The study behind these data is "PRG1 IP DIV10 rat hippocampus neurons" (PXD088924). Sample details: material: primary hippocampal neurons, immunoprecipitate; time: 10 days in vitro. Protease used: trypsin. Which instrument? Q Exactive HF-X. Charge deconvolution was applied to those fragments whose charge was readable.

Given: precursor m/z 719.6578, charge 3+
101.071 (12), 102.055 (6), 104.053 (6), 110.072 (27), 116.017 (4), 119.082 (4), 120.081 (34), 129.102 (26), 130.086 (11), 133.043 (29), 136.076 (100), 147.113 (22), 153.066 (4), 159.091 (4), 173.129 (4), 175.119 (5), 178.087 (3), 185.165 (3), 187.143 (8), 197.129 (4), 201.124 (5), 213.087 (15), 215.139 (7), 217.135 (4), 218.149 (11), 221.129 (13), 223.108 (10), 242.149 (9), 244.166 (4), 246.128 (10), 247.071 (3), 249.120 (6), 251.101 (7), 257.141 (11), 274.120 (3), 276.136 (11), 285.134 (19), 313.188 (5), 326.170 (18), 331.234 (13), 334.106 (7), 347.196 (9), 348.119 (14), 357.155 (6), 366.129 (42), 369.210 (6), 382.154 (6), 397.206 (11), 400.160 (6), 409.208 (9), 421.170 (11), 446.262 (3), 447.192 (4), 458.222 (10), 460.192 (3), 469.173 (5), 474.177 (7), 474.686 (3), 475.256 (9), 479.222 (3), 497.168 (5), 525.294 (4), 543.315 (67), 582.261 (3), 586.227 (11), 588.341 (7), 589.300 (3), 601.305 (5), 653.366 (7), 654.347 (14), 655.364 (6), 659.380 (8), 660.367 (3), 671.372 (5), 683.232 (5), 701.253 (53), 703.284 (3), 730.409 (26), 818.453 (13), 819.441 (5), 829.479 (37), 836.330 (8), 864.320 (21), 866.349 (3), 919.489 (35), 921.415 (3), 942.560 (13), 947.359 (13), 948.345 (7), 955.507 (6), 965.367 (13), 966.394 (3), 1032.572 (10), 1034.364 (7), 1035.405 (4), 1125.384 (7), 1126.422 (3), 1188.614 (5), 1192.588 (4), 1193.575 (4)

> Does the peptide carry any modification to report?
Modified: yes (carbamidomethylation on C9).

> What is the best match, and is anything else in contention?
HFDGEDYTC(cam)ITFQPDLAK
Confidence: confident

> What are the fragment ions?
101.071 [imm(Q)], 102.055 [imm(E)], 110.072 [imm(H)], 120.081 [imm(F)], 129.102 [y1-H2O], 130.086 [y1-NH3], 133.043 [imm(C(cam))], 136.076 [imm(Y)], 147.113 [y1], 187.143 [int(IT-CO)], 197.129 [int(IT-H2O)], 201.124 [y2-NH3], 213.087 [int(PD)], 215.139 [int(IT)], 218.149 [y2], 246.128 [int(C(cam)I-CO)], 257.141 [a2], 274.120 [int(C(cam)I)], 276.136 [int(FQ)], 285.134 [b2], 326.170 [int(PDL)], 331.234 [y3], 382.154 [b3-H2O], 397.206 [int(PDLA)], 400.160 [b3], 446.262 [y4], 474.177 [b8-H2O 2+], 543.315 [y5], 586.227 [b5], 653.366 [y6-H2O], 654.347 [y6-NH3], 671.372 [y6], 701.253 [b6], 864.320 [b7], 919.489 [y8], 947.359 [b8-H2O], 965.367 [b8], 1032.572 [y9], 1125.384 [b9]

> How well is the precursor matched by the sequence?
The error is -0.2 ppm, given a calculated m/z of 719.6580.

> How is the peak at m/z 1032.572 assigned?
Peak at m/z 1032.572, assigned y9: the last 9 residues (ITFQPDLAK), charge 1+.